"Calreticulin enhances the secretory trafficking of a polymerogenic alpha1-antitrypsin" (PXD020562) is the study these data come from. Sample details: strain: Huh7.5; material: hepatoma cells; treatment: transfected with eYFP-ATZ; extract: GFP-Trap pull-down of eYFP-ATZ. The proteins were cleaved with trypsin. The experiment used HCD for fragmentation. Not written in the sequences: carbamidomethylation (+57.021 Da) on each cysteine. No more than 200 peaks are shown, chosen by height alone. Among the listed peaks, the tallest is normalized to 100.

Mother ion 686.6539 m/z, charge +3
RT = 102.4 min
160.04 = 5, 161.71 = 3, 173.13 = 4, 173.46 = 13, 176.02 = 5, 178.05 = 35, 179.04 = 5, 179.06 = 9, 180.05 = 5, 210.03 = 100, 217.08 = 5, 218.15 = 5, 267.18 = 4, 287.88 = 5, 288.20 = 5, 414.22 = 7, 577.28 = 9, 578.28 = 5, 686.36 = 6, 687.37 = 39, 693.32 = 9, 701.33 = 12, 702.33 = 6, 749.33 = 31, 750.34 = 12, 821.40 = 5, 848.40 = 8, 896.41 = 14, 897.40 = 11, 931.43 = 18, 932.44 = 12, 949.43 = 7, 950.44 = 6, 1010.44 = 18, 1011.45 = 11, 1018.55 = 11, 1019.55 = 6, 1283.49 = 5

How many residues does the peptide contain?
The peptide is 18 residues long.

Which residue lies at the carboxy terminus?
Lysine, i.e. K.

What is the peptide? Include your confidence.
LYHSEAFTVNFGDTEEAK
Confidence: firm, 99%

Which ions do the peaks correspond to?
218.15 y(2); 414.22 b(3); 577.28 y(5); 701.33 b(6); 702.33 b(6) isotope; 749.33 y(7); 750.34 y(7) isotope; 848.40 b(7); 896.41 y(8); 931.43 b(8)-H2O; 932.44 b(8)-H2O isotope; 949.43 b(8); 950.44 b(8) isotope; 1010.44 y(9); 1011.45 y(9) isotope